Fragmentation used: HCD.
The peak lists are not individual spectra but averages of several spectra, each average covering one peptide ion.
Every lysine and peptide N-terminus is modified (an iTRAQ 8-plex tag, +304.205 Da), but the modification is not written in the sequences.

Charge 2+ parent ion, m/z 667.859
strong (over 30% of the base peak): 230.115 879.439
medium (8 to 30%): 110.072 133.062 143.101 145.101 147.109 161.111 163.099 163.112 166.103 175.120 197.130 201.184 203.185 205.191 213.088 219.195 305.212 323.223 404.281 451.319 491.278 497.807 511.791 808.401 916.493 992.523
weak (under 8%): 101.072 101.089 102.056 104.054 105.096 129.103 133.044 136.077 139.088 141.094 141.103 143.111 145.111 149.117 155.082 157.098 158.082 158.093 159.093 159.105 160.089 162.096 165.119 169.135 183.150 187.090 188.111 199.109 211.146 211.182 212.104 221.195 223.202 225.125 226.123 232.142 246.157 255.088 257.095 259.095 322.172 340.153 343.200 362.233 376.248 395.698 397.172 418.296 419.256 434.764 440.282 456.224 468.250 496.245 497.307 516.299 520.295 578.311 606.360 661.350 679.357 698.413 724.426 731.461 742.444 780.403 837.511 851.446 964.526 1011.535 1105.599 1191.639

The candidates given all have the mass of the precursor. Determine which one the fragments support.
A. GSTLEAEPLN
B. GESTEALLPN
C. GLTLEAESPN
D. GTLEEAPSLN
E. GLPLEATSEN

The peptide is GESTEALLPN (B). A count of matched b and y ions gives 4 for A, 11 for B, 4 for C, 2 for D and 2 for E.

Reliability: 99%
Fragment matches:
102.056,imm. E
133.062,y1
212.104,y2-H2O
213.088,y2-NH3
230.115,y2
305.212,cleaved tag
343.200,y3
362.233,b1
491.278,b2
578.311,b3
661.350,b4-H2O
679.357,b4
780.403,a5
808.401,b5
851.446,a6
879.439,b6
964.526,a7
992.523,b7
1105.599,b8